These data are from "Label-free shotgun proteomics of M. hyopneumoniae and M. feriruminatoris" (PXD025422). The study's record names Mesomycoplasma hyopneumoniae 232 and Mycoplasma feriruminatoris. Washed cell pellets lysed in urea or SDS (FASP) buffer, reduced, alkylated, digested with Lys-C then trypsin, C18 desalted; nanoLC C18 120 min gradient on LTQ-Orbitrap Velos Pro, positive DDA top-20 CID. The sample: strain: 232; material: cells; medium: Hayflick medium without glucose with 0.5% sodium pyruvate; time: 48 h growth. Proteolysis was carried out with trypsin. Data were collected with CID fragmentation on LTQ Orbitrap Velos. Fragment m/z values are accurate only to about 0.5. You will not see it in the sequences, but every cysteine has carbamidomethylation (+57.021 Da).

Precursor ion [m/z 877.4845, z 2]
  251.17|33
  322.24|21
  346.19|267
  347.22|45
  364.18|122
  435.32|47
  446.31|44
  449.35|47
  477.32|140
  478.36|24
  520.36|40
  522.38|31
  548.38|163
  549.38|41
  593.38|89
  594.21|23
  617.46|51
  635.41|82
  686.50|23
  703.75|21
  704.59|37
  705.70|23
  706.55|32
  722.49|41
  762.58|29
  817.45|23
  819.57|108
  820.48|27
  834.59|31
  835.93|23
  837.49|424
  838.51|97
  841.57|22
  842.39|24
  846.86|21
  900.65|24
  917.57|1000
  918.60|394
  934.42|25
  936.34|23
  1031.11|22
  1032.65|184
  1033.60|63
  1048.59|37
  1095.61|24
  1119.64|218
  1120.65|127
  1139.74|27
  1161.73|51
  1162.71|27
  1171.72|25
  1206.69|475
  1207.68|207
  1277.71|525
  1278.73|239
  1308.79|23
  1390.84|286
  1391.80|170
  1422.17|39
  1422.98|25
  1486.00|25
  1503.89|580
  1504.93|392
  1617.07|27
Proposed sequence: HILIASSDPNLFLSAR (prob. 0.99)
Mass error: +1.2 ppm; Matched intensity: 92%; Bond coverage: 12 of 15; Protein match: Large ribosomal subunit protein uL4 (rplD, Q601L4); Location: 161-176; Taxon: Mesomycoplasma hyopneumoniae; Residues whose order the peaks leave open: L13-R16
What each peak is:
446.31: y4
593.38: y5
706.55: y6
917.57: y8
1032.65: y9
1119.64: y10
1206.69: y11
1277.71: y12
1390.84: y13
1503.89: y14
1617.07: y15
251.17: b2
364.18: b3
477.32: b4
548.38: b5
635.41: b6
722.49: b7
837.49: b8
934.42: b9
1048.59: b10
1161.73: b11
1308.79: b12
1486.00: y14-H2O
346.19: b3-H2O
617.46: b6-H2O
704.59: b7-H2O
819.57: b8-H2O
449.35: a4
520.36: a5
478.36: b4 M+1
549.38: b5 M+1
594.21: y5 M+1
838.51: b8 M+1
918.60: y8 M+1
1033.60: y9 M+1
1120.65: y10 M+1
1162.71: b11 M+1
1207.68: y11 M+1
1278.73: y12 M+1
1391.80: y13 M+1
1504.93: y14 M+1